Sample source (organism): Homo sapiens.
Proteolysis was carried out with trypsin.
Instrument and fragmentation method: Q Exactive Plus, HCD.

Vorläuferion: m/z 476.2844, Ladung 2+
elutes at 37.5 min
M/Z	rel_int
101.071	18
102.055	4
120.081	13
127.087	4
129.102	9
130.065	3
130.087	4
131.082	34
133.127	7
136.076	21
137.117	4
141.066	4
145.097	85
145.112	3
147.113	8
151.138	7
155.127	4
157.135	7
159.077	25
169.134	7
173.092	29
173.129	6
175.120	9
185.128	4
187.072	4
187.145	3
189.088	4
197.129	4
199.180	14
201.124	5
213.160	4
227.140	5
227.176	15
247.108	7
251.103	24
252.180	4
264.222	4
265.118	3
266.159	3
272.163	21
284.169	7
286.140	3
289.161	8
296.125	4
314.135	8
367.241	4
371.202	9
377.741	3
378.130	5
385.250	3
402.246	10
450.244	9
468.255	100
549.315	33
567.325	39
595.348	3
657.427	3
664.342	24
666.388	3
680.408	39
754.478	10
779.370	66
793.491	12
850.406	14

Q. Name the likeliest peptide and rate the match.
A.
  SAILVPSEK(+8) (0.99)

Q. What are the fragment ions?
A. immonium E at 102.055; a2 at 131.082; y1-18 at 137.117; b2-18 at 141.066; y1 at 155.127; internal-AI-28 at 157.135; b2 at 159.077; internal-VP-28 at 169.134; internal-AI at 185.128; internal-VP at 197.129; internal-IL-28 at 199.180; internal-LV at 213.160; internal-IL at 227.176; y2-18 at 266.159; b3 at 272.163; y2 at 284.169; internal-PSE-18 at 296.125; internal-PSE at 314.135; y3 at 371.202; b4 at 385.250; y4-18 at 450.244; y4 at 468.255; y5-18 at 549.315; y5 at 567.325; y6 at 680.408; y7 at 793.491